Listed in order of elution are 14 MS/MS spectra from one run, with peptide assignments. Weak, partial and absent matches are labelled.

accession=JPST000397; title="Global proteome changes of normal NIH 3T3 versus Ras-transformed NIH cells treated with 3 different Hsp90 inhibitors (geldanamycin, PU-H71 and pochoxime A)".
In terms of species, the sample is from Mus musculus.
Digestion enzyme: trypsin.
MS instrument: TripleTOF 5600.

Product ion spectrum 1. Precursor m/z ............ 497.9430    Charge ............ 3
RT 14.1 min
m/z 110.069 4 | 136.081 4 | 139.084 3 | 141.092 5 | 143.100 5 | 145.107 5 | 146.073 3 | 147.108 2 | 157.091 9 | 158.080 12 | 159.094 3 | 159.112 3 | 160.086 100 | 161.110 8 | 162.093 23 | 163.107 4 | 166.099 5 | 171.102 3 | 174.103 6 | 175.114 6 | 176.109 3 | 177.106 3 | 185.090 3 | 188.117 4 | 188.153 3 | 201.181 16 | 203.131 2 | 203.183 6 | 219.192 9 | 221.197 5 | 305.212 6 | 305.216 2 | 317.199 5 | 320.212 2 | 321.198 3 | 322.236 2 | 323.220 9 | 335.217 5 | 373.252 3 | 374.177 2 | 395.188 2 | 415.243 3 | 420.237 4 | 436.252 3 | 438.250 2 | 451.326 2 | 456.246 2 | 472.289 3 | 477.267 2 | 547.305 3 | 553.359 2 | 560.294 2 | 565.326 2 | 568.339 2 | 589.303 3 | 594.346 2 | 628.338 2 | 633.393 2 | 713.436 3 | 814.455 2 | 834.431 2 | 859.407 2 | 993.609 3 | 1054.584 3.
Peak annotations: no assignments
Putative peptide: not identified

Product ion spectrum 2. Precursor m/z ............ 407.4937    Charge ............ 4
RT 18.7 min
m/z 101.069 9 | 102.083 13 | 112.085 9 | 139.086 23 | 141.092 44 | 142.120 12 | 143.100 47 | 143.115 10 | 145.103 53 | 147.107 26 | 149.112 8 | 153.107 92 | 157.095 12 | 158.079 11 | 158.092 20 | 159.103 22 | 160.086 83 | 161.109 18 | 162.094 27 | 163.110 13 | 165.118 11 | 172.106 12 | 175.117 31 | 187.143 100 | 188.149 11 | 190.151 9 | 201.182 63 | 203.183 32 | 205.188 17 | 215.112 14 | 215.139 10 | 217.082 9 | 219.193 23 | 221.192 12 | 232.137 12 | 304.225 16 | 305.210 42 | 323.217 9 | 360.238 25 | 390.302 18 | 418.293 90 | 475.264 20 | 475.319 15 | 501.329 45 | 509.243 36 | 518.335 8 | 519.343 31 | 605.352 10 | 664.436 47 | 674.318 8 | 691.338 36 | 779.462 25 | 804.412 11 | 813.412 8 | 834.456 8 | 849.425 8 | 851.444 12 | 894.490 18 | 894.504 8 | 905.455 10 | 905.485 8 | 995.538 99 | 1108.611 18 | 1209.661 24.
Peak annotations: no assignments
Putative peptide: unassigned

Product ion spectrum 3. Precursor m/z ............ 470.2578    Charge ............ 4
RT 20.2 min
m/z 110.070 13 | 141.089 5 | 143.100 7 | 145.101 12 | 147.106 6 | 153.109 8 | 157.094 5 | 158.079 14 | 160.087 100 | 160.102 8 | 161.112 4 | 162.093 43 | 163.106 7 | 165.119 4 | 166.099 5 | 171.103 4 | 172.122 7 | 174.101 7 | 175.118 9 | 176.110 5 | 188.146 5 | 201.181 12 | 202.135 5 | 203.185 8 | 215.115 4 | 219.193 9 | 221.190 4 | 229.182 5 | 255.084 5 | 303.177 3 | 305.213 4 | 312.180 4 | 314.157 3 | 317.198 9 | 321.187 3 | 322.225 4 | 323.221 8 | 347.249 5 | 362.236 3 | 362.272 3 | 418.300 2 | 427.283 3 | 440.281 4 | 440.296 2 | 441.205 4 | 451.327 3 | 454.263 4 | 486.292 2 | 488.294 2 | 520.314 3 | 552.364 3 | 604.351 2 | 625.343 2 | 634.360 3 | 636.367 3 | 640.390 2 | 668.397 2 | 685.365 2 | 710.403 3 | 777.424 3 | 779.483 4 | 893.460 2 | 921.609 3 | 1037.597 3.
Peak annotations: no assignments
Putative peptide: no peptide assigned

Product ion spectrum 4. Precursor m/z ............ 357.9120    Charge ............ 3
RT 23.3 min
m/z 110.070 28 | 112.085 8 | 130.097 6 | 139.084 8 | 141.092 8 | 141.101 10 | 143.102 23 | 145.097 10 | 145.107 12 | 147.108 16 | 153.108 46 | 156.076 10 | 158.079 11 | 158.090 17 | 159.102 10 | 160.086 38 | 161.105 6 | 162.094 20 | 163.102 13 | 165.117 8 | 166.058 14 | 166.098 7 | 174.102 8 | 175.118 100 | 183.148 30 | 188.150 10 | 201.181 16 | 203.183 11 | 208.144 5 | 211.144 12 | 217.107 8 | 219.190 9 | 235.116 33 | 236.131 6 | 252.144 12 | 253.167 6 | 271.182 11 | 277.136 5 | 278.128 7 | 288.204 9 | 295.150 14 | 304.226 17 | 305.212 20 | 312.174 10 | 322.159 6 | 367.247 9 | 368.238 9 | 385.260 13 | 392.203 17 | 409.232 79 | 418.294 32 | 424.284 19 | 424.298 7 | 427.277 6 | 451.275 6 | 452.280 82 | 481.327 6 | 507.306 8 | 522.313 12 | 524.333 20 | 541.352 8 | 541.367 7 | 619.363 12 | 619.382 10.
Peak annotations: 175.118 y1 | 288.204 y2 | 541.352 y5 | 271.182 y5++ | 418.294 b1 | 158.090 y1-NH3 | 305.212 tag ion
Putative peptide: [iTRAQ8plex]-LLPGVLR
Estimated probability: 30%

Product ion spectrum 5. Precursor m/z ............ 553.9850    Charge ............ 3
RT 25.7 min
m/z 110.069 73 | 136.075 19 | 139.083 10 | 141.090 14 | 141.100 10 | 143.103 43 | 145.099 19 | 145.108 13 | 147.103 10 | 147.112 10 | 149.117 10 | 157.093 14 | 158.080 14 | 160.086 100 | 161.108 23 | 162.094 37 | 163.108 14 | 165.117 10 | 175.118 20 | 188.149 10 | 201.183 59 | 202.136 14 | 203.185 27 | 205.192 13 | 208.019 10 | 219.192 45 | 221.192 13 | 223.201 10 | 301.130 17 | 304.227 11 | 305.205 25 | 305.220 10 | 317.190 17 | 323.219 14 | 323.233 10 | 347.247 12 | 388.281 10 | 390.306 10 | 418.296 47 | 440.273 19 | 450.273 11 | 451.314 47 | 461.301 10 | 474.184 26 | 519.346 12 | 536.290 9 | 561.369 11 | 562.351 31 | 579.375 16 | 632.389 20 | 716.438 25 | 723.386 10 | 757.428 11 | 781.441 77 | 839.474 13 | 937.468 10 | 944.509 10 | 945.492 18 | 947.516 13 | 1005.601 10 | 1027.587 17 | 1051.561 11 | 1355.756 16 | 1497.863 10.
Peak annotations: 451.314 y1 | 579.375 y2 | 716.438 y3 | 418.296 b1 | 519.346 b2 | 781.441 b4 | 944.509 b5 | 561.369 y2-H2O | 562.351 y2-NH3 | 390.306 a1 | 110.069 imm(H) | 136.075 imm(Y)
Putative peptide: [iTRAQ8plex]-LTFDYHQK[iTRAQ8plex]
Estimated probability: 90%

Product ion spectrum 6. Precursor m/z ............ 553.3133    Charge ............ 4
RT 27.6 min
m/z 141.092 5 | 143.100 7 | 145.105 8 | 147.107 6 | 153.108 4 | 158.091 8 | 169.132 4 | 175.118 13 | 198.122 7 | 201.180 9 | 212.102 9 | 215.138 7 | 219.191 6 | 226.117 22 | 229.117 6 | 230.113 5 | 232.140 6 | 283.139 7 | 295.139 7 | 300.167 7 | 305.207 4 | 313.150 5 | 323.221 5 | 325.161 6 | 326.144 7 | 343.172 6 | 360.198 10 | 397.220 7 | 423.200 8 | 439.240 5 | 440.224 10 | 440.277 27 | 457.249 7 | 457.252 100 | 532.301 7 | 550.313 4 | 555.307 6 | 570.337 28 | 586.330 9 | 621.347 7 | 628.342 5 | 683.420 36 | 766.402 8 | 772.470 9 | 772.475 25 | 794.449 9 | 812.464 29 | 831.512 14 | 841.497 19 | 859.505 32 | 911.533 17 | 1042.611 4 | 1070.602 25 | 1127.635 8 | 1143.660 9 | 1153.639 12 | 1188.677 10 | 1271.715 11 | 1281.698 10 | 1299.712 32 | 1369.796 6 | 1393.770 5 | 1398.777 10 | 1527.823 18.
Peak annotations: no assignments
Putative peptide: no confident match

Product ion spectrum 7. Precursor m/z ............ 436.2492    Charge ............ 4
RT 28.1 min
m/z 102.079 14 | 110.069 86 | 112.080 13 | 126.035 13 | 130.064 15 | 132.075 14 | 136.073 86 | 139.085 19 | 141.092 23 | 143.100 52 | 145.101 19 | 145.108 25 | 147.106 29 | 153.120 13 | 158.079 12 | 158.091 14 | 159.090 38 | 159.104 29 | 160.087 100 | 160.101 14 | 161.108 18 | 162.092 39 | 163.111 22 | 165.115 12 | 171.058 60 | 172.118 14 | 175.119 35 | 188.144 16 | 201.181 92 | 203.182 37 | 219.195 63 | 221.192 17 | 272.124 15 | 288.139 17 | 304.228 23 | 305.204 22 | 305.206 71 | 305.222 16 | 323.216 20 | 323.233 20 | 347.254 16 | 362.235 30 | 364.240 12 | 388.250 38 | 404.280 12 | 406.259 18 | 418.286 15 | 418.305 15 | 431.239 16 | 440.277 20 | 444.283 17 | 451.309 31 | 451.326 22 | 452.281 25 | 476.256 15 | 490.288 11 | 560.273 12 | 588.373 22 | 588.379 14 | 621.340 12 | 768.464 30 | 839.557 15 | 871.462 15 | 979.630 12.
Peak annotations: no assignments
Putative peptide: not identified

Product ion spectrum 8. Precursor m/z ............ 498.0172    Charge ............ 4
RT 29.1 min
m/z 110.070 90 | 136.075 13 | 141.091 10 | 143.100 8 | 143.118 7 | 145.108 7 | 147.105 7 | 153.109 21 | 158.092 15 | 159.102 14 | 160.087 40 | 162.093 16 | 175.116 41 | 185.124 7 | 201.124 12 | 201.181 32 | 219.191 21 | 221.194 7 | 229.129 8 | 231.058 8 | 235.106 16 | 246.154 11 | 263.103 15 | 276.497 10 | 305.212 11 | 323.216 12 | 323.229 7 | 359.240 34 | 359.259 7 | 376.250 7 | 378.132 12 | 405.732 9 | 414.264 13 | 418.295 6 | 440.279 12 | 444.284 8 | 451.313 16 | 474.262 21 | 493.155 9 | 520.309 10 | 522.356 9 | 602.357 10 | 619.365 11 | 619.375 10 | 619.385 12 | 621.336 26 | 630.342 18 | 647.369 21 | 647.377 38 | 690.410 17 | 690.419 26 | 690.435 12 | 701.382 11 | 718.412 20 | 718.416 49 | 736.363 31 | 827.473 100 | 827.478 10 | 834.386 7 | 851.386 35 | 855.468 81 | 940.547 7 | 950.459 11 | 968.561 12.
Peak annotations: 175.116 y1 | 246.154 y2 | 359.240 y3 | 474.262 y4 | 621.336 y5 | 736.363 y6 | 647.377 b3 | 718.416 b4 | 855.468 b5 | 968.561 b6 | 520.309 b7++ | 158.092 y1-NH3 | 229.129 y2-NH3 | 630.342 b3-NH3 | 701.382 b4-NH3 | 619.385 a3 | 690.419 a4 | 827.478 a5 | 235.106 int(DF-CO) | 263.103 int(DF) | 378.132 int(DFD) | 110.070 imm(H) | 305.212 tag ion
Putative peptide: [iTRAQ8plex]-RGEAHLAVNDFDLAR isolated at M+1
Estimated probability: 90%

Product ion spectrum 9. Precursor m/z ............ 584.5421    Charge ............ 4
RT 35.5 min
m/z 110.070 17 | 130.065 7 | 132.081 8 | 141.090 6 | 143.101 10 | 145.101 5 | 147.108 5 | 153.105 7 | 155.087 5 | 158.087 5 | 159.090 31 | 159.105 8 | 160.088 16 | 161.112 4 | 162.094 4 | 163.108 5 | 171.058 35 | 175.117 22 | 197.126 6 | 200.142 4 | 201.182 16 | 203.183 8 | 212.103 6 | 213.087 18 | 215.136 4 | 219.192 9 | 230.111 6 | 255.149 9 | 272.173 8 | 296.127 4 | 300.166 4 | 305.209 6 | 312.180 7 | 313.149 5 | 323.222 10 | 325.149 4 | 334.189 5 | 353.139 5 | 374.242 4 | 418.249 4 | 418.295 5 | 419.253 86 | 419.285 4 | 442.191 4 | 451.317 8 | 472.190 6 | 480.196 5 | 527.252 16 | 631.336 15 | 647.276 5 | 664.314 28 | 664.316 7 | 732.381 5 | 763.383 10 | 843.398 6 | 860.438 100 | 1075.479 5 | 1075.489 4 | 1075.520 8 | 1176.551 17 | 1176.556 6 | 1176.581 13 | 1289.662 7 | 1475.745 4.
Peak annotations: no assignments
Putative peptide: none found

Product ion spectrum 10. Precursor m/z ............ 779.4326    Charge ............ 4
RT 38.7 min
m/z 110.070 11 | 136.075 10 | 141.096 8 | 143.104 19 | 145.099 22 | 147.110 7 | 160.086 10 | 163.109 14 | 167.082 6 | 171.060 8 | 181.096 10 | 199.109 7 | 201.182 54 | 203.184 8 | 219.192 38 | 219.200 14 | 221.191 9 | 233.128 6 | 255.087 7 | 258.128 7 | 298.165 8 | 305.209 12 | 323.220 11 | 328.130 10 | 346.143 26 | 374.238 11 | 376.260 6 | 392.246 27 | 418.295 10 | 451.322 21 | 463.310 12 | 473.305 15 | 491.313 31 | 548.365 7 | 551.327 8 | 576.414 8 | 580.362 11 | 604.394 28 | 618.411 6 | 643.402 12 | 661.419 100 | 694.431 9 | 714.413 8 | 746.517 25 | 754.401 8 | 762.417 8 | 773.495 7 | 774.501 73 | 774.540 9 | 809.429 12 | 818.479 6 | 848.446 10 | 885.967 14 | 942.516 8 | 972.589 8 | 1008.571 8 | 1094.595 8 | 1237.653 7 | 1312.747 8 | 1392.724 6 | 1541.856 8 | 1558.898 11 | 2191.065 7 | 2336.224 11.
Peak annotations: no assignments
Putative peptide: unknown

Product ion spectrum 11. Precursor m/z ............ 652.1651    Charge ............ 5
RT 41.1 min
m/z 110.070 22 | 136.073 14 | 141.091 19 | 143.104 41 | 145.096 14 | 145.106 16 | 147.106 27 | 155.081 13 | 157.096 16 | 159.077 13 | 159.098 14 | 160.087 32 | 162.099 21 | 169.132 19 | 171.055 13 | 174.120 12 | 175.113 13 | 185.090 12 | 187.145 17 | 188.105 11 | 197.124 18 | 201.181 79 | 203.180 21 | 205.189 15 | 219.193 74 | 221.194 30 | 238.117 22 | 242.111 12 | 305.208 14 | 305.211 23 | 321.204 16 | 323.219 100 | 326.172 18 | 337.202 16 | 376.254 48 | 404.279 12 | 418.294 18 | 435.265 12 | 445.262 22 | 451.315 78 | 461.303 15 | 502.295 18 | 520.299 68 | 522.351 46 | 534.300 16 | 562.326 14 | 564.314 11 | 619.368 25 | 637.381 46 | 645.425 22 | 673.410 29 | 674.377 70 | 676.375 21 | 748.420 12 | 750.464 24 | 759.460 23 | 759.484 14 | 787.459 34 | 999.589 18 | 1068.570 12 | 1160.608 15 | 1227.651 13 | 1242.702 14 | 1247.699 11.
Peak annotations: no assignments
Putative peptide: unknown

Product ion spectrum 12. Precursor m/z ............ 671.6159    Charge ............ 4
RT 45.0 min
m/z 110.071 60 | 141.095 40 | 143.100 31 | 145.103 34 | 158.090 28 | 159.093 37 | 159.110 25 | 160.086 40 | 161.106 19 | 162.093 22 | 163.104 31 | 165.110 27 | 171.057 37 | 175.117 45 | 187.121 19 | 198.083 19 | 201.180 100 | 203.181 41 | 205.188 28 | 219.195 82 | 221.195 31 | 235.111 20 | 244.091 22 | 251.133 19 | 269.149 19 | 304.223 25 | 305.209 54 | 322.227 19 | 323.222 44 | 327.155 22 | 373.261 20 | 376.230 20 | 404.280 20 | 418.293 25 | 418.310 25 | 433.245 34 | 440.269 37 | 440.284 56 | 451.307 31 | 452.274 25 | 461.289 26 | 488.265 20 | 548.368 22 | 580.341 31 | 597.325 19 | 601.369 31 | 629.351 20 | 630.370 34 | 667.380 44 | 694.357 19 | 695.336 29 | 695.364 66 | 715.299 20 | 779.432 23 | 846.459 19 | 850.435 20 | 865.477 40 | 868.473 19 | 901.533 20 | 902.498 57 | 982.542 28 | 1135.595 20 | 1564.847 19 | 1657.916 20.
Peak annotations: no assignments
Putative peptide: unknown

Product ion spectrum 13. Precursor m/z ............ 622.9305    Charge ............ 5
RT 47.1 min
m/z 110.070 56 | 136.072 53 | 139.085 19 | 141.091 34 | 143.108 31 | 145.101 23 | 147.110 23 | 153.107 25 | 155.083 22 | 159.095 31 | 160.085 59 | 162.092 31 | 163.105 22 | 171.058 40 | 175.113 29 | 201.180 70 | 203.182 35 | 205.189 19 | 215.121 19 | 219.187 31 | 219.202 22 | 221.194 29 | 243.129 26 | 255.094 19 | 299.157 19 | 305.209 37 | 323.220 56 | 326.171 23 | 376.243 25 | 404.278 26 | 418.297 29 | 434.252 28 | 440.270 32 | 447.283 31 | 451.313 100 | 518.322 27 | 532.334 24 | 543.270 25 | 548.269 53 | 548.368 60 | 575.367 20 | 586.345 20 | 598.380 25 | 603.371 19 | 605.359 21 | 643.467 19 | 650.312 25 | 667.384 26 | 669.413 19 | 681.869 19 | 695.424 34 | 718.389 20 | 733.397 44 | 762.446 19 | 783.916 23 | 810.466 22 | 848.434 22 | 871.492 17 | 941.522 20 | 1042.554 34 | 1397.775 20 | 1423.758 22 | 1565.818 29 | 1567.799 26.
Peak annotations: no assignments
Putative peptide: no reliable match

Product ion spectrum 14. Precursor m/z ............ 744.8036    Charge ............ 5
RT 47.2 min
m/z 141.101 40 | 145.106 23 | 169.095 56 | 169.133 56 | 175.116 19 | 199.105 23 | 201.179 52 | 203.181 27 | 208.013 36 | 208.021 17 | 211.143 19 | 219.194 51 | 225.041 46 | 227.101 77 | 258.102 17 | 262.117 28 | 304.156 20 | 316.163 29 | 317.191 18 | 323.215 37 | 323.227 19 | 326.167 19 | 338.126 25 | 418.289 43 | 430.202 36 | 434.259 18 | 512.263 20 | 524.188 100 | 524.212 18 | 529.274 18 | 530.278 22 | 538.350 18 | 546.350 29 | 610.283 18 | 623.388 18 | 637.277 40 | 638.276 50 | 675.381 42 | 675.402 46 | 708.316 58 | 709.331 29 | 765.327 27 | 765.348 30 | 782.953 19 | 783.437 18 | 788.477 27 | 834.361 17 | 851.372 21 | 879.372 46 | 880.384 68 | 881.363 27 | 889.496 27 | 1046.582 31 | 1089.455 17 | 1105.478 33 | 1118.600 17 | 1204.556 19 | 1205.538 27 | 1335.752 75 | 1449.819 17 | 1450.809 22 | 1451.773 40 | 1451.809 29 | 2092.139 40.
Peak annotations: no assignments
Putative peptide: no peptide assigned